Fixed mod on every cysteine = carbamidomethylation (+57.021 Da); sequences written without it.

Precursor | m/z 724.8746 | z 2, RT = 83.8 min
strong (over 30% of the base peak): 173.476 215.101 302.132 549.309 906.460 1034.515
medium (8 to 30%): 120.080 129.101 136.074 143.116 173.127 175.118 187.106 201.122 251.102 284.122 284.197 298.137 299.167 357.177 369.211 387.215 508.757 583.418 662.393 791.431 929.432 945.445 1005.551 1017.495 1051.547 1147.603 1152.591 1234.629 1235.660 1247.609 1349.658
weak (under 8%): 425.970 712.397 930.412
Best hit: VDSLQDEINFLR
Posterior probability: 0.99
Formula: C63H101N17O22
Explained intensity: 62%
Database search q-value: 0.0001
Order taken from the database: N9-L11
Peak labels:
y1	175.12
y4	549.31
y5	662.39
y6	791.43
y7	906.46
y8	1034.52
y9	1147.60
y10	1234.63
y11	1349.66
b2	215.10
b3	302.13
y6-H2O++	387.22
y8-NH3	1017.50
y8-H2O++	508.76
b3-H2O	284.12
a2	187.11
int. SL-CO	173.13
int. SL	201.12
int. LQD	357.18
imm(F)	120.08

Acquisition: The specimen is from Labeo rohita. Sample conditions: material: intestine tissue; treatment: vehicle (PBS injection); time: 48 hours post infection. The digestion used trypsin. Instrument and fragmentation method: Orbitrap Fusion, HCD.